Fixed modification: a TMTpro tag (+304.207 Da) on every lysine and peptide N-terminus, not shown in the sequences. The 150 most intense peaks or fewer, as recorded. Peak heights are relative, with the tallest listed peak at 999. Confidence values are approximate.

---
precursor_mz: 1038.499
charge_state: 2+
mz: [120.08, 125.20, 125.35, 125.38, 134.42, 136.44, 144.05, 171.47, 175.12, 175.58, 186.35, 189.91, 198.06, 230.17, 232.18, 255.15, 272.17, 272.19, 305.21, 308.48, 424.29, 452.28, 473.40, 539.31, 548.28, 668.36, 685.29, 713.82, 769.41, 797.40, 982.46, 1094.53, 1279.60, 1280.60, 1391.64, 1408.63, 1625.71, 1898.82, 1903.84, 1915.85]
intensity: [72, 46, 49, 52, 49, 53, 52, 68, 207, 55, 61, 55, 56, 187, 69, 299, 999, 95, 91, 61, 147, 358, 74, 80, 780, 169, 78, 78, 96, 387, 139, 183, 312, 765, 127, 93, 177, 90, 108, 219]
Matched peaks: imm(F) = 120.08, y(1) = 175.12, y(2)-NH3 = 255.15, y(2) = 272.17, intact tag = 305.21, a(1) = 424.29, b(1) = 452.28, b(2) = 539.31, y(4) = 548.28, b(3) = 668.36, a(4) = 769.41, b(4) = 797.40, y(8) = 982.46, b(7) = 1094.53, y(11) = 1279.60, y(12) = 1408.63
Peptide call: FSEEPAEVYGDFEPR
Confidence in the match: near certain, 99%
Modifications: only the fixed ones
Monoisotopic mass: 2074.9808 Da
Explained intensity: 62%
Cleavages seen: 8 of 14
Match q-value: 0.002
Species: Mus musculus
Observed mass: 2074.983 Da

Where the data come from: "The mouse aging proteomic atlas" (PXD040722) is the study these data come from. Sample: Mus musculus. Recorded for this sample: strain: C57BL/6J; genotype: wild type; mixed in run: ages 6, 15, 24 and 30 months. Cleaved with trypsin. Recorded on Orbitrap Fusion Lumos.